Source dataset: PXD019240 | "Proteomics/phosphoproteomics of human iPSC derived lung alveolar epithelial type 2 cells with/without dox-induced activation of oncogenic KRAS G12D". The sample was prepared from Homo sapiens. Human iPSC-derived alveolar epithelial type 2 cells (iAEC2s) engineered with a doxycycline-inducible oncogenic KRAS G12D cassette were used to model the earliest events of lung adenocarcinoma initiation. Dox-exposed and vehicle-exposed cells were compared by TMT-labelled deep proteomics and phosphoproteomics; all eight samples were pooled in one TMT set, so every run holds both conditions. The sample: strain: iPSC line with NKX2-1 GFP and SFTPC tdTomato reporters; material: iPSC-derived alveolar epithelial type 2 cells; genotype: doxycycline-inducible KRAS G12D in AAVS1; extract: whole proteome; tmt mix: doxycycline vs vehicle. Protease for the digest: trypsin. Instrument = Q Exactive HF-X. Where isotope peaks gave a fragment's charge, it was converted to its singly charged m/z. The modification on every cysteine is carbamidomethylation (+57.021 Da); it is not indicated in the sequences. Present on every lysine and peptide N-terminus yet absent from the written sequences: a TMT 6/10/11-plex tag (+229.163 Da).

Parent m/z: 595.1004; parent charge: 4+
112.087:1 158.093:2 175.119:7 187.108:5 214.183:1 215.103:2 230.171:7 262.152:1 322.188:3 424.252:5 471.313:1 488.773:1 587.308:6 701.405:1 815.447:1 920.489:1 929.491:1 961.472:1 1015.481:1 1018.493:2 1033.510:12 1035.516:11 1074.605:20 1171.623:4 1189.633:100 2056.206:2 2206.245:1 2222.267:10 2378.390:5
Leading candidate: LQEQEKQQKVEFR
Match confidence: fairly confident, 90%
Other possibilities: none
PTMs: only the fixed ones
Molecular formula: C97[13C]12H180N25[15N]3O30
Precursor mass error: -0.4 ppm
Share of listed intensity explained: 10%
Cleavages seen: 3 of 12
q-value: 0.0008
Taxon: Homo sapiens
Neutral mass: 2376.372 Da
Assignments:
112.087 1 immonium R-NH3
158.093 2 y1-NH3
175.119 7 y1
187.108 5 n/a
214.183 1 n/a
215.103 2 n/a
230.171 7 intact tag
262.152 1 n/a
322.188 3 y2
424.252 5 n/a
471.313 1 b2
488.773 1 n/a
587.308 6 n/a
701.405 1 n/a
815.447 1 n/a
920.489 1 n/a
929.491 1 n/a
961.472 1 n/a
1015.481 1 n/a
1018.493 2 n/a
1033.510 12 n/a
1035.516 11 n/a
1074.605 20 n/a
1171.623 4 n/a
1189.633 100 n/a
2056.206 2 b11
2206.245 1 n/a
2222.267 10 n/a
2378.390 5 n/a